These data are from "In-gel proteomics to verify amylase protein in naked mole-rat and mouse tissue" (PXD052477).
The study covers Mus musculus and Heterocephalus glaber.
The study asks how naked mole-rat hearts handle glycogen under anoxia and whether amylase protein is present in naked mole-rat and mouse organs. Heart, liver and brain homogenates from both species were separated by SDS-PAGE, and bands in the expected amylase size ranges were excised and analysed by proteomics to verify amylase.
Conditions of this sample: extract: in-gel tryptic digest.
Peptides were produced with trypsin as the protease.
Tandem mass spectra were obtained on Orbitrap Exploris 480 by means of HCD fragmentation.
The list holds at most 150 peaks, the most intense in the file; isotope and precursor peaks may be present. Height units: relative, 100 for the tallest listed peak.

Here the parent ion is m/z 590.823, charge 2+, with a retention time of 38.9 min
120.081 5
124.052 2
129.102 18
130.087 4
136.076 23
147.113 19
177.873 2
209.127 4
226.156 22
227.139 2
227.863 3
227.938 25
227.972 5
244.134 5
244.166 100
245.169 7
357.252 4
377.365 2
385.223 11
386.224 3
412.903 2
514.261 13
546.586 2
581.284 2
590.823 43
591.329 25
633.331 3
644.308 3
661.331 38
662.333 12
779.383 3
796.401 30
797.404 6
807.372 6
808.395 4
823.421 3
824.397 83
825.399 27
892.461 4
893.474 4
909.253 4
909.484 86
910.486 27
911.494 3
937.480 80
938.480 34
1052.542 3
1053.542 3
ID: RIDEFYLPK - near certain, 99%
PTMs: none
Matched intensity: 89%
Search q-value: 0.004
Measured neutral mass: 1179.631 Da
Stretches of unproven order: R1-D3
Peaks accounted for: imm(F) = 120.081 | y1-H2O = 129.102 | y1-NH3 = 130.087 | imm(Y) = 136.076 | y1 = 147.113 | y2-H2O = 226.156 | y2-NH3 = 227.139 | y2 = 244.166 | y2 13C = 245.169 | y3 = 357.252 | b3 = 385.223 | b3 13C = 386.224 | b4 = 514.261 | precursor^2+ = 590.823 | precursor^2+ 13C = 591.329 | b5-NH3 = 644.308 | b5 = 661.331 | b5 13C = 662.333 | a6 = 796.401 | a6 13C = 797.404 | b6-NH3 = 807.372 | b6 = 824.397 | b6 13C = 825.399 | a7 = 909.484 | a7 13C = 910.486 | a7 13C2 = 911.494 | b7 = 937.480 | b7 13C = 938.480